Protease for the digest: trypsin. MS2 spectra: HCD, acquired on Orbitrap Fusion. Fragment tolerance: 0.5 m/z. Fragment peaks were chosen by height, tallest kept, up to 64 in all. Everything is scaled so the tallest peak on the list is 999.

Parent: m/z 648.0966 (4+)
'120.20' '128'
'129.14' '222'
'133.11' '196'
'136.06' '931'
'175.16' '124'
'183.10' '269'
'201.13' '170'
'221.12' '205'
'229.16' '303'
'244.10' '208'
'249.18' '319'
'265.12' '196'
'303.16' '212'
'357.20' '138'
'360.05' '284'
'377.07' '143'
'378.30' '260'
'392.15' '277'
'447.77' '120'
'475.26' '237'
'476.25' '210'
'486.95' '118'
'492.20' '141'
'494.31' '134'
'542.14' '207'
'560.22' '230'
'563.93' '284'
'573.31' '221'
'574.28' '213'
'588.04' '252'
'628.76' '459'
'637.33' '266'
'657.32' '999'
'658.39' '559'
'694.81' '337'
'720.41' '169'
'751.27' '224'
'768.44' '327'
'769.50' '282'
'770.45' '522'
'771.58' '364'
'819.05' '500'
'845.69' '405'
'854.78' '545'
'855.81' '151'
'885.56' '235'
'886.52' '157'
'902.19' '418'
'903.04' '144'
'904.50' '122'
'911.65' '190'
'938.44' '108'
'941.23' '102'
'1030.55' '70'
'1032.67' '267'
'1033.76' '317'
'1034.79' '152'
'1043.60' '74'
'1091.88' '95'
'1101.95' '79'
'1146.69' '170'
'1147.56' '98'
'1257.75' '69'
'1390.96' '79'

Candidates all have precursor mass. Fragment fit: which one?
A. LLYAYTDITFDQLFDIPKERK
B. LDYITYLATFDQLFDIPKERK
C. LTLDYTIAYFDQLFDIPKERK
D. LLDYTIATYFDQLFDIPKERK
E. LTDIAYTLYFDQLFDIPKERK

Chosen: B (LDYITYLATFDQLFDIPKERK).

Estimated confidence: 99%
Annotated peaks:
  120.20 Imm-F
  129.14 y(1)-H2O+
  136.06 Imm-Y
  201.13 a(2)+
  229.16 b(2)+
  303.16 y(2)+
  392.15 b(3)+
  560.22 y(4)+
  573.31 y(9)++
  637.33 y(10)++
  657.32 y(5)+
  658.39 y(5)+ 13C
  694.81 y(11)++
  751.27 b(6)-H2O+
  768.44 y(12)++
  770.45 y(6)+
  819.05 y(13)++
  845.69 y(14)-H2O++
  854.78 y(14)++
  885.56 y(7)+
  886.52 y(7)+ 13C
  1032.67 y(8)+